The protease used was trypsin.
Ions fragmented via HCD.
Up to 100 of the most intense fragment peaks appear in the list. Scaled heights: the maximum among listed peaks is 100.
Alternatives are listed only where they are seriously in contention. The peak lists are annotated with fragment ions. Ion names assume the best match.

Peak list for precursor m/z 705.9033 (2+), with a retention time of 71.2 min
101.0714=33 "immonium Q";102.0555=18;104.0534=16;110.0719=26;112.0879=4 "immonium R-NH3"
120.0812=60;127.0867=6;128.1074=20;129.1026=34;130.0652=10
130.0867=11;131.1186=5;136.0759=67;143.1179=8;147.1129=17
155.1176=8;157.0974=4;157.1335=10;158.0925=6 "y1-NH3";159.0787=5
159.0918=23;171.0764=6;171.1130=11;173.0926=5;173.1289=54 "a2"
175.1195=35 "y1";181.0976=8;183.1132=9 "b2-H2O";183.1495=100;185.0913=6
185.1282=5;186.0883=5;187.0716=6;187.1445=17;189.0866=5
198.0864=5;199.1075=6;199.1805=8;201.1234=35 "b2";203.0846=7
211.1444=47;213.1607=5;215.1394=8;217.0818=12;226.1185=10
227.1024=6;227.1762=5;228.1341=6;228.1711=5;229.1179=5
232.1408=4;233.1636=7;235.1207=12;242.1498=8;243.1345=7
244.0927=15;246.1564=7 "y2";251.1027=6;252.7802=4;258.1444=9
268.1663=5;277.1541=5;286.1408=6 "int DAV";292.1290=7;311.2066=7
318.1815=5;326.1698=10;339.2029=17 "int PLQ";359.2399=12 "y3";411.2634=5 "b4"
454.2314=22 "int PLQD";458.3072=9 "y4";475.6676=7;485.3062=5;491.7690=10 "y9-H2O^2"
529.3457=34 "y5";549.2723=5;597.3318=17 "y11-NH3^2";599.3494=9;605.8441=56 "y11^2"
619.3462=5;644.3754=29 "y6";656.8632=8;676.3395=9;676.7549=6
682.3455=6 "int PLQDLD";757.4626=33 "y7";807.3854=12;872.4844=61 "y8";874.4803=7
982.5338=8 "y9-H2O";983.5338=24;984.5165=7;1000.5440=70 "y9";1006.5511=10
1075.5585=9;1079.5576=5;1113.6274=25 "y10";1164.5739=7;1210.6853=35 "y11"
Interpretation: VTPLQDLDAVLAR
Reliability: near certain, 99%
Other candidates: n/a
Chemical formula: C62H107N17O20
Mass error: +3.0 ppm
Cleavages seen: 11 of 12
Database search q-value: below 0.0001
Neutral mass: 1409.792 Da